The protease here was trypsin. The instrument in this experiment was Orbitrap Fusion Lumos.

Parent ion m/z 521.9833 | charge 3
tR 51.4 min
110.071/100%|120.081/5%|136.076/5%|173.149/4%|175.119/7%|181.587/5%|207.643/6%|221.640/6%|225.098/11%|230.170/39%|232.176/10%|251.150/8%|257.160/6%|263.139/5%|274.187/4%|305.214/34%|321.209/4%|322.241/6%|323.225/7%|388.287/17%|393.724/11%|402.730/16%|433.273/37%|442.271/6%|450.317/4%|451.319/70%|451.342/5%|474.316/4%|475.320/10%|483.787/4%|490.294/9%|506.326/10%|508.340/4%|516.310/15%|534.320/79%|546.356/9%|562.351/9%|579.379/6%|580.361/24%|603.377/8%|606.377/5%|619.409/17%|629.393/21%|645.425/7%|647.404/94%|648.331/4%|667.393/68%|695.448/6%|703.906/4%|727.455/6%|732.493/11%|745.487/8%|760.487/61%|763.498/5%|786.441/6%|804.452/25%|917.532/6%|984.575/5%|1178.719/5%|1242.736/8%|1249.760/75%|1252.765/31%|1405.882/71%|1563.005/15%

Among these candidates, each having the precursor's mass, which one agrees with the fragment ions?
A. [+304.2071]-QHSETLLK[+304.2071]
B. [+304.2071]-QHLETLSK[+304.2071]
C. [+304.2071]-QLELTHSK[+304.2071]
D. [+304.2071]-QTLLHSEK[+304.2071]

D
Matched b and y ion counts: 2 for A, 2 for B, 3 for C and 11 for D.

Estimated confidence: near certain
Identified fragments: y1 at 451.319, y2 at 580.361, y3 at 667.393, y4 at 804.452, y4²⁺ at 402.730, y5 at 917.532, b1 at 433.273, b2 at 534.320, b3 at 647.404, b4 at 760.487, b6 at 984.575, y2-H2O at 562.351, y4-H2O at 786.441, y4-H2O²⁺ at 393.724, b3-H2O at 629.393, b6-H2O²⁺ at 483.787, a2 at 506.326, a3 at 619.409, a4 at 732.493, prec-NH3³⁺ at 516.310, internal HS at 225.098, internal LH at 251.150, H immonium at 110.071, intact tag at 305.214